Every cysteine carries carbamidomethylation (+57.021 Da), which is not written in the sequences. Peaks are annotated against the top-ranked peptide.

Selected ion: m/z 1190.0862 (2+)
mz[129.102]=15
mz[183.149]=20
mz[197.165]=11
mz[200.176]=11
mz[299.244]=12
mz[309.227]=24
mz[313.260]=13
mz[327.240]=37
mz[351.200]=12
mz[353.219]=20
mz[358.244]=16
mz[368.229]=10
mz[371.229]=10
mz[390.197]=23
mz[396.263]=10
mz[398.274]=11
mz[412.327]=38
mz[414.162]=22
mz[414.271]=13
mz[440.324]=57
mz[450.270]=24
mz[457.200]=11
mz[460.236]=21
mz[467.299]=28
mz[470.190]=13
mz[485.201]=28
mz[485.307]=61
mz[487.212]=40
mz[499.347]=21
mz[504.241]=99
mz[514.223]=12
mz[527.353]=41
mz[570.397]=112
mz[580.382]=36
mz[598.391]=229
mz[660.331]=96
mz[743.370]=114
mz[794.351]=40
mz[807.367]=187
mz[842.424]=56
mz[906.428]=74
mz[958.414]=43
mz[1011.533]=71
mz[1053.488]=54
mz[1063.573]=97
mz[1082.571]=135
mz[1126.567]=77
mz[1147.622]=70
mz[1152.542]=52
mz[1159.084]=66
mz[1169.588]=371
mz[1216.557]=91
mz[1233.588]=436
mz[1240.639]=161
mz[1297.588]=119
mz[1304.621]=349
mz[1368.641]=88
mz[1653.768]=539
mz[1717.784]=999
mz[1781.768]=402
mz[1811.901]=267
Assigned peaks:
ion	m/z
y3+	390.197
y4+	504.241
y6+	660.331
y7+	807.367
y8+	906.428
y9+	1053.488
y11+	1297.588
y12+	1368.641
y16+	1781.768
b3+	327.240
b4+	440.324
b5+	527.353
b6+	598.391
b10+	1011.533
b11+	1082.571
y1-H2O+	129.102
y4-NH3+	487.212
y7-CH4SO+	743.370
y11-CH4SO+	1233.588
y12-CH4SO+	1304.621
y16-CH4SO+	1717.784
b3-H2O+	309.227
b6-H2O+	580.382
a2+	200.176
a3+	299.244
a4+	412.327
a6+	570.397
int VISA	371.229
int PSND	414.162
int VNNE	457.200
int PSNDA	485.201
Best match: KVVISAPSNDAPM[+15.9949]FVM[+15.9949]GVNNEK
Certainty: confident
Calculated mass: 2378.1610 Da | Precursor mass error: -1.3 ppm | Bonds covered: 12 of 21 | Observed mass: 2378.158 Da

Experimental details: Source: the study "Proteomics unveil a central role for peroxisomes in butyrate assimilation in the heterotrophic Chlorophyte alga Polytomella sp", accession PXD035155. Derived from Polytomella sp. SAG 198.80. Sample details: strain: SAG 198.80; material: cells; medium: HBP medium with butyrate (1 gC/L); time: exponential growth phase. The sample was digested using trypsin. MS instrument: Q Exactive HF.